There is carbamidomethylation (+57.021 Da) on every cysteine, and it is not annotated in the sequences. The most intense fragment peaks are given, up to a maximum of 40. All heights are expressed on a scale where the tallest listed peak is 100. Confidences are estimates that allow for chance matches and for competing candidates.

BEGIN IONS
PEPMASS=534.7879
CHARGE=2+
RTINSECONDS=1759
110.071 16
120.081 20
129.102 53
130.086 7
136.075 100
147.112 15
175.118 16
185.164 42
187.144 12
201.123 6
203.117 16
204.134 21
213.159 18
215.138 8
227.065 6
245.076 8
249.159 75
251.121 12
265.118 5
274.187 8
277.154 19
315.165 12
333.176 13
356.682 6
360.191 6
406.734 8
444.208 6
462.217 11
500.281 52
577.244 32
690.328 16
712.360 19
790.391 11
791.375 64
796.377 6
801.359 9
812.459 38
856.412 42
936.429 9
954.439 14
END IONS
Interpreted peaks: 175.118 is y1 +R, 274.187 is y2 +V, 500.281 is y4 +PE, 712.360 is y6 +PD, 356.682 is y6++, 856.412 is y8 +GS, 213.159 is b2 +VL, 185.164 is a2
Best hit: VLGSPDPEVR
Match probability: 99%
Chemical formula: C46H77N13O16
Error: +0.1 ppm
Bond coverage: 5 of 9
Neutral mass: 1067.561 Da
Further peaks fit a co-eluting peptide: LYTIDEEGK/2 at m/z 534.27, with 147.112 is y1, 204.134 is y2, 277.154 is b2, 333.176 is y3, 462.217 is y4, 577.244 is y5, 690.328 is y6, 791.375 is y7, 954.439 is y8

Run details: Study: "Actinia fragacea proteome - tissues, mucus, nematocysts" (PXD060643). Sample species: Actinia fragacea. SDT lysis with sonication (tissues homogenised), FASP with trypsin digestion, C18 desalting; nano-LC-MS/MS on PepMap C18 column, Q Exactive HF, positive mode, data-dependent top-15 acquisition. Sample conditions: material: nematocysts; extract: SDT buffer protein extract, trypsin digest. Proteolysis was carried out with trypsin. The instrument in this experiment was Q Exactive HF.